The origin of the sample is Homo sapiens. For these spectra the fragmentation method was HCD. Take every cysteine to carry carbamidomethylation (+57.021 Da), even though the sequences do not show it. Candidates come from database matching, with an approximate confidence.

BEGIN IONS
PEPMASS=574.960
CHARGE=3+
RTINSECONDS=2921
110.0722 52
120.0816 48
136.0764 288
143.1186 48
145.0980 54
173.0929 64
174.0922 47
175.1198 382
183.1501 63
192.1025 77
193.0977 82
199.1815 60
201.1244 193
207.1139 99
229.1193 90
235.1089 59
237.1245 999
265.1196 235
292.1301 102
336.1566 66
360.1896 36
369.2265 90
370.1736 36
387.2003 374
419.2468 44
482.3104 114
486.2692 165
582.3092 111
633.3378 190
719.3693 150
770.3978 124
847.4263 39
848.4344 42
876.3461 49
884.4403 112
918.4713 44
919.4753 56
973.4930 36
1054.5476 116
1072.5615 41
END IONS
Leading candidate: TYAYGLGLNHFVPDR
Reliability: very strong, 99%
PTMs: none; Bond coverage: 9 of 14; Species: Homo sapiens; Neutral mass: 1721.858 Da; Order not shown by the fragments: T1-Y2, Y4-L6, G7-L8, P13-D14
Fragment matches: 110.0722 = imm. H; 120.0816 = imm. F; 136.0764 = imm. Y; 175.1198 = y1; 207.1139 = int YA-CO; 235.1089 = int YA; 237.1245 = a2; 265.1196 = b2; 292.1301 = int AYG; 336.1566 = b3; 370.1736 = y3-NH3; 387.2003 = y3; 486.2692 = y4; 633.3378 = y5; 770.3978 = y6; 884.4403 = y7; 1054.5476 = y9